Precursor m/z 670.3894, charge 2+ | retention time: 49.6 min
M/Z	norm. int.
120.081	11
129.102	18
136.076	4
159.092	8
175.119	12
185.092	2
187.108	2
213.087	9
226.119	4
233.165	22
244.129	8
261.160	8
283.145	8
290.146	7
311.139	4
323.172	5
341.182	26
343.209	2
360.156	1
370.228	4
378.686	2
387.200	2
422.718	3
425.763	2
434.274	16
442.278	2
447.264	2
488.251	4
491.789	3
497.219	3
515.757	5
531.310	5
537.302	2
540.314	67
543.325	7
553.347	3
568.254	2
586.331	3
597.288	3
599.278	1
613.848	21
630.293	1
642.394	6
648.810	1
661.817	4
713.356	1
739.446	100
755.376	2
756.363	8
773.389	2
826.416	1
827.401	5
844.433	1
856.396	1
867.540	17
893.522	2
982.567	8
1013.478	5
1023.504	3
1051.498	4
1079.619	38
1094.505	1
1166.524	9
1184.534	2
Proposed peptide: IFPDKPVTVRPA
How sure: very high
Other possibilities: none found
Elemental formula: C63H102N16O16 | Calculated mass: 1338.7660 Da | Precursor error: -1.3 ppm | Matched intensity: 72% | Cleavages seen: 10 of 11 | Source protein: Large ribosomal subunit protein uL16c (rpl16, P56793) | Position in protein: 68-79 | Taxon: Arabidopsis thaliana | Observed mass: 1338.764 Da | Order not fixed by the main ion series: P11-A12
Peak labels: 739.446 y7+, 540.314 y10++, 1079.619 y10+, 341.182 b6-NH3++, 233.165 a2+, 613.848 y11++, 867.540 y8+, 434.274 y8++, 120.081 imm. F, 213.087 int(PD), 244.129 int(DK), 982.567 y9+, 261.160 b2+, 543.325 y5+, 642.394 y6+, 531.310 y10-H2O++, 488.251 int(FPDK), 370.228 y7++, 553.347 int(PVTVR), 491.789 y9++, 343.209 y3+, 187.108 y2+, 185.092 int(PD-CO), 442.278 y4+, 537.302 int(PDKPV), 425.763 y8-NH3++, 360.156 int(FPD)

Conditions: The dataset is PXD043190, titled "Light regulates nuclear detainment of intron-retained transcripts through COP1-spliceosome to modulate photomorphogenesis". The sample was prepared from Arabidopsis thaliana. Sample details: genotype: DCS3 overexpression (HA tag); treatment: immunoprecipitation bait DCS3 (HA tag). The digesting enzyme was trypsin. Tandem mass spectra were obtained on Orbitrap Fusion by means of HCD fragmentation.